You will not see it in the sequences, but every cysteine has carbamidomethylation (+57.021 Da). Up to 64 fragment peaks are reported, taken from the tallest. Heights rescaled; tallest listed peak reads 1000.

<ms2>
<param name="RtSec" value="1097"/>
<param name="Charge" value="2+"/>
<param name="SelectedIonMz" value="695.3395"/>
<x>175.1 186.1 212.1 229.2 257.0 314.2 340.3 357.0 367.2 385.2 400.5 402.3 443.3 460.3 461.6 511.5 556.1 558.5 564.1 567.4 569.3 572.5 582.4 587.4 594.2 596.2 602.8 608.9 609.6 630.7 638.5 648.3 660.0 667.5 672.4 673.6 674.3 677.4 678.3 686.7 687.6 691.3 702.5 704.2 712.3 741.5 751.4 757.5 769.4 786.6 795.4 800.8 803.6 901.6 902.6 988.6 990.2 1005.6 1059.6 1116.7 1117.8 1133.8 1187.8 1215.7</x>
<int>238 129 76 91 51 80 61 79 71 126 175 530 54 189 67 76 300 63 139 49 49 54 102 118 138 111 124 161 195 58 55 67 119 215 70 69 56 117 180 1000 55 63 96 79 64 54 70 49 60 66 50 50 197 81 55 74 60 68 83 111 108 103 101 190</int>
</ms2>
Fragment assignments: 175.1 is y1 +R; 460.3 is y3 +RE; 803.6 is y6 +LTE; 1005.6 is y8 +SD; 1133.8 is y10 +GA; 567.4 is y10^2+; 602.8 is y11^2+ +A; 638.5 is y12^2+ +A; 186.1 is b3 +GGA; 314.2 is b5 +AG; 385.2 is b6 +A; 587.4 is b8 +SD; 1215.7 is b13; 443.3 is y3-NH3; 572.5 is y4-NH3; 786.6 is y6-NH3; 901.6 is y7-NH3; 988.6 is y8-NH3; 1059.6 is y9-NH3; 1116.7 is y10-NH3; 367.2 is b6-H2O; 569.3 is b8-H2O; 229.2 is a4; 1187.8 is y11-NH3 or a13; 686.7 is precursor-H2O^2+
Potential peptides:
1. GGAAGASDLTERER [0.99]
Formula: C54H92N20O23 | Calculated mass: 1388.6644 Da | Error: +0.0 ppm | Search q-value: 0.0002 | Protein's organism: Methylorubrum extorquens | Observed mass: 1388.664 Da

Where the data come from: The sample originates from Methylorubrum extorquens PA1. Recorded for this sample: strain: PA1; material: bacterial cells. Digestion protease: trypsin. Peptides were fragmented with HCD and the spectra were recorded on Orbitrap Fusion. Expect fragment mass errors of up to 0.5 m/z.